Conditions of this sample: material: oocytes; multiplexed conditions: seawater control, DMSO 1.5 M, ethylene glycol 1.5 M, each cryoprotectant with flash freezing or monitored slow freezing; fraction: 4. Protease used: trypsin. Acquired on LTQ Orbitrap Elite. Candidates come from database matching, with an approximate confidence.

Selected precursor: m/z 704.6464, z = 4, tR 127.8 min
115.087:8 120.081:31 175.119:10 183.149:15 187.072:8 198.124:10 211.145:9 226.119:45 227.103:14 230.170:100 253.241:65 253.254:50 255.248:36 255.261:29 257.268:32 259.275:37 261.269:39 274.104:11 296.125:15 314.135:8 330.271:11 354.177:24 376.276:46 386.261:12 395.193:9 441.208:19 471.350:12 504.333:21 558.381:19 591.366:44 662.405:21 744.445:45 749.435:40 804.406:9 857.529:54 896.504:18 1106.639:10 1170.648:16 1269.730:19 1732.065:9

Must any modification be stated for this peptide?
Yes. Modification entry: a TMT 6/10/11-plex tag on K5 and a TMT 6/10/11-plex tag on K22.

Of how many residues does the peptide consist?
Residues: 22.

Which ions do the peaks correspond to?
376.276: y1 +K(tmt)
504.333: y2 +Q
591.366: y3 +S
662.405: y4 +A
749.435: y5 +S
896.504: y6 +F
1106.639: y8 +PL
187.072: b2 +AD
274.104: b3 +S
744.445: b5 +IK(tmt)
857.529: b6 +L
1170.648: b9 +PES
1269.730: b10 +V
296.125: internal PES-H2O
314.135: internal PES
354.177: internal PQQ
441.208: internal PQQS
558.381: internal SIK(tmt)
120.081: F immonium
230.170: tag ion

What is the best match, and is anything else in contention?
#1 ADSIK(tmt)LPESVPQQSPLFSASQK(tmt) - 99%

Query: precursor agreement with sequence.
Against the calculated m/z of 704.6456, the error is +1.1 ppm.